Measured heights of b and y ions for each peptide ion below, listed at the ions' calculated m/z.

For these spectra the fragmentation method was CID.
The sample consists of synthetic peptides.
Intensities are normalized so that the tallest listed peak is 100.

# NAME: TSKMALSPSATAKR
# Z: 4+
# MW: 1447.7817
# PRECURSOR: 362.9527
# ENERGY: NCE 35
(175.119,3) = y1
(189.087,5) = b2
(238.153,5) = y4^2+
(244.145,33) = y7^3+
(260.133,2) = b5^2+
(273.672,35) = y5^2+
(303.214,42) = y2
(310.850,7) = y9^3+
(316.675,19) = b6^2+
(317.182,18) = b3
(365.714,4) = y7^2+
(374.251,3) = y3
(409.230,100) = y8^2+
(420.908,23) = y12^3+
(448.222,2) = b4
(449.919,32) = y13^3+
(465.772,14) = y9^2+
(475.299,6) = y4
(501.291,8) = y10^2+
(519.260,12) = b5
(546.336,9) = y5
(566.811,3) = y11^2+
(632.344,10) = b6
(633.368,13) = y6
(719.376,4) = b7

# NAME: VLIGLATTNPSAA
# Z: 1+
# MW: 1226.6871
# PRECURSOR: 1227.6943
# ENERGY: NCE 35
(383.265,2) = b4
(459.220,2) = y5
(496.349,3) = b5
(560.267,2) = y6
(567.386,12) = b6
(661.315,9) = y7
(668.434,10) = b7
(732.352,8) = y8
(769.482,11) = b8
(845.436,3) = y9
(883.525,100) = b9
(902.458,15) = y10
(980.578,8) = b10
(1015.542,12) = y11
(1067.609,12) = b11
(1138.647,91) = b12

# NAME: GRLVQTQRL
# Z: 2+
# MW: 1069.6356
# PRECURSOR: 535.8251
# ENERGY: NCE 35
(214.130,17) = b2
(327.214,8) = b3
(426.282,25) = b4
(470.278,100) = b8^2+
(507.314,8) = y8^2+
(517.309,33) = y4
(554.341,33) = b5
(645.368,42) = y5
(655.389,17) = b6
(744.436,42) = y6
(783.447,33) = b7
(857.520,50) = y7

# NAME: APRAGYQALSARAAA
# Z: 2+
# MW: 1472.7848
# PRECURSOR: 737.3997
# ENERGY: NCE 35
(325.198,6) = b3
(372.693,2) = b7^2+
(388.230,3) = y4
(396.235,2) = b4
(408.212,3) = b8^2+
(429.743,2) = y9^2+
(453.257,1) = b5
(459.267,5) = y5
(464.754,2) = b9^2+
(508.270,2) = b10^2+
(546.299,13) = y6
(616.320,4) = b6
(621.839,33) = b12^2+
(653.355,38) = y13^2+
(657.357,13) = b13^2+
(659.383,12) = y7
(692.876,20) = b14^2+
(701.881,100) = y14^2+
(730.421,11) = y8
(744.379,7) = b7
(815.416,12) = b8
(858.479,12) = y9
(928.500,23) = b9
(1015.532,9) = b10
(1021.543,7) = y10
(1078.564,21) = y11
(1086.569,9) = b11
(1149.601,39) = y12

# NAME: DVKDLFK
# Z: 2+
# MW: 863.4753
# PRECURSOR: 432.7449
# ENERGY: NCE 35
(147.113,4) = y1
(215.103,5) = b2
(294.181,2) = y2
(325.697,8) = y5^2+
(343.198,2) = b3
(375.231,100) = y6^2+
(407.265,14) = y3
(458.225,12) = b4
(522.292,11) = y4
(571.309,2) = b5
(650.387,32) = y5
(718.377,6) = b6

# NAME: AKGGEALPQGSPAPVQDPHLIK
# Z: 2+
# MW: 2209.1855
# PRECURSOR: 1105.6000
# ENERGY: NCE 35
(373.281,2) = y3
(443.225,2) = b5
(510.340,2) = y4
(514.262,2) = b6
(607.393,84) = y5
(627.346,27) = b7
(651.364,1) = y12^2+
(722.420,5) = y6
(724.399,1) = b8
(743.904,1) = y14^2+
(792.431,6) = y15^2+
(850.478,2) = y7
(852.457,10) = b9
(884.491,2) = y17^2+
(909.479,6) = b10
(919.463,6) = b19^2+
(949.547,2) = y8
(976.005,18) = b20^2+
(977.523,22) = y19^2+
(996.511,16) = b11
(1006.034,10) = y20^2+
(1032.547,28) = b21^2+
(1046.599,17) = y9
(1093.564,1) = b12
(1117.636,1) = y10
(1164.601,15) = b13
(1214.689,27) = y11
(1301.721,6) = y12
(1358.743,12) = y13
(1360.722,4) = b15
(1488.781,7) = b16
(1583.854,74) = y15
(1603.807,100) = b17
(1696.938,4) = y16
(1767.975,4) = y17
(1837.919,1) = b19

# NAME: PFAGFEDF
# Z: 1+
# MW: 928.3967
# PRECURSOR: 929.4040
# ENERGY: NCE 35
(316.166,8) = b3
(373.187,7) = b4
(410.156,2) = y3
(520.255,43) = b5
(557.224,3) = y4
(614.246,4) = y5
(649.298,47) = b6
(685.283,22) = y6
(764.325,100) = b7
(832.351,6) = y7

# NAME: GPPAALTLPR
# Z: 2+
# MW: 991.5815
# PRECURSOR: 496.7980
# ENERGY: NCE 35
(155.081,10) = b2
(175.119,2) = y1
(252.134,5) = b3
(272.172,34) = y2
(323.171,14) = b4
(385.256,34) = y3
(394.208,35) = b5
(419.761,32) = y8^2+
(468.287,7) = y9^2+
(486.303,47) = y4
(507.293,30) = b6
(599.388,48) = y5
(608.340,21) = b7
(670.425,30) = y6
(721.424,24) = b8
(741.462,15) = y7
(818.477,1) = b9
(838.515,100) = y8

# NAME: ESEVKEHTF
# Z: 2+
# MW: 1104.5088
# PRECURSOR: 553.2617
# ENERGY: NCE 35
(217.082,22) = b2
(267.134,26) = y2
(346.124,22) = b3
(380.703,9) = y6^2+
(404.193,4) = y3
(420.198,13) = b7^2+
(445.193,26) = b4
(470.722,100) = b8^2+
(488.740,9) = y8^2+
(533.235,9) = y4
(661.330,30) = y5
(760.399,22) = y6
(839.389,30) = b7
(889.441,17) = y7

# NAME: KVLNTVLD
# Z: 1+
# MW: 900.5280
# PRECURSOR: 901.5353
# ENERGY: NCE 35
(341.255,4) = b3
(455.298,4) = b4
(556.345,9) = b5
(561.288,3) = y5
(655.414,80) = b6
(674.372,7) = y6
(768.498,100) = b7
(773.440,3) = y7

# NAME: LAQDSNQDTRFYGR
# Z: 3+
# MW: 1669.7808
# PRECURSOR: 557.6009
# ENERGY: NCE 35
(185.128,11) = b2
(313.187,6) = b3
(349.690,2) = y5^2+
(395.204,1) = y3
(400.214,45) = y6^2+
(428.214,6) = b4
(457.728,6) = y7^2+
(515.246,2) = b5
(521.757,9) = y8^2+
(542.272,4) = y4
(578.778,12) = y9^2+
(622.294,35) = y10^2+
(679.808,100) = y11^2+
(743.837,100) = y12^2+
(779.356,45) = y13^2+
(799.421,2) = y6
(872.374,8) = b8

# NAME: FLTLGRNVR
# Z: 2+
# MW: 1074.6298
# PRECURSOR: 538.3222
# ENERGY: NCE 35
(175.119,43) = y1
(261.160,47) = b2
(274.187,10) = y2
(344.711,33) = b6^2+
(357.722,20) = y6^2+
(362.207,43) = b3
(388.230,27) = y3
(401.732,10) = b7^2+
(408.246,83) = y7^2+
(464.788,27) = y8^2+
(601.353,17) = y5
(688.414,17) = b6
(714.437,10) = y6
(802.457,30) = b7
(815.485,20) = y7
(901.525,100) = b8
(928.569,30) = y8

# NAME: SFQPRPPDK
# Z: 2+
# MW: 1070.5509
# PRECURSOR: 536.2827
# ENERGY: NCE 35
(235.108,9) = b2
(363.166,5) = b3
(419.233,12) = y7^2+
(456.245,8) = y4
(492.767,2) = y8^2+
(612.346,2) = y5
(616.320,9) = b5
(709.399,100) = y6
(837.458,14) = y7
(925.453,10) = b8